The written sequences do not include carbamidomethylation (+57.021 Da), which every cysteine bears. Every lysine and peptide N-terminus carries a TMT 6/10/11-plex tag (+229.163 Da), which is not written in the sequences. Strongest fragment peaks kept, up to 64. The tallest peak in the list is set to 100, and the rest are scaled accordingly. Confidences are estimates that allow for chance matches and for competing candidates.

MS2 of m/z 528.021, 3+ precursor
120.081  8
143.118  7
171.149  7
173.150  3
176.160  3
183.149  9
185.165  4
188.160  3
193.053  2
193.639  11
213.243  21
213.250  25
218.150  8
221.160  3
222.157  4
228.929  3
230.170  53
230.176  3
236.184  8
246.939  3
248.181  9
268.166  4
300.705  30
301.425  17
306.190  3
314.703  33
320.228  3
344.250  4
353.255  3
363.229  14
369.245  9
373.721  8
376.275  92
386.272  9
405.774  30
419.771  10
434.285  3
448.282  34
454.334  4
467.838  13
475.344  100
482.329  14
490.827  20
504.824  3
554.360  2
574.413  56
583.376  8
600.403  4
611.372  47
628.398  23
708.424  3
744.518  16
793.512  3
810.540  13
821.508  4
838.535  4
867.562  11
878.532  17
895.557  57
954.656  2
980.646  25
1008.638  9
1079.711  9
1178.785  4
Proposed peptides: {"RLEPLGIVVK": "near certain"}
Chemical formula: C68[13C]8H134N16[15N]2O17
Intensity explained: 70%
Cleavages seen: 8 of 9
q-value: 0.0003
Protein: Activating signal cointegrator 1 complex subunit 3 (Ascc3, E9PZJ8)
Residues: 554-563
Precursor neutral mass: 1581.041 Da
Fragment matches: b1^2+ = 193.64; intact tag = 230.17; int PLG = 268.17; b3-17^2+ = 306.19; b3^2+ = 314.70; y4^2+ = 344.25; b4^2+ = 363.23; y1 = 376.28; b1 = 386.27; b5^2+ = 419.77; b6^2+ = 448.28; y2 = 475.34; b2-17 = 482.33; b7^2+ = 504.82; b8^2+ = 554.36; y3 = 574.41; a3 = 600.40; b3-17 = 611.37; b3 = 628.40; b4-17 = 708.42; y5 = 744.52; a5 = 810.54; b5-17 = 821.51; b5 = 838.54; a6 = 867.56; b6-17 = 878.53; b6 = 895.56; y7 = 954.66; a7 = 980.65; b7 = 1008.64

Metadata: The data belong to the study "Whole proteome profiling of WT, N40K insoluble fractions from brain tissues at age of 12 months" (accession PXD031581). Sample species: Mus musculus. Sample conditions: run type: fraction series; material: hippocampus; time: 12 months of age; extract: RIPA-insoluble fraction (8 M urea, 2% SDS); tmt mix: wild type and N40K transgenic; fraction: 29. The sample was digested using trypsin. MS2 spectra: HCD, acquired on Q Exactive HF.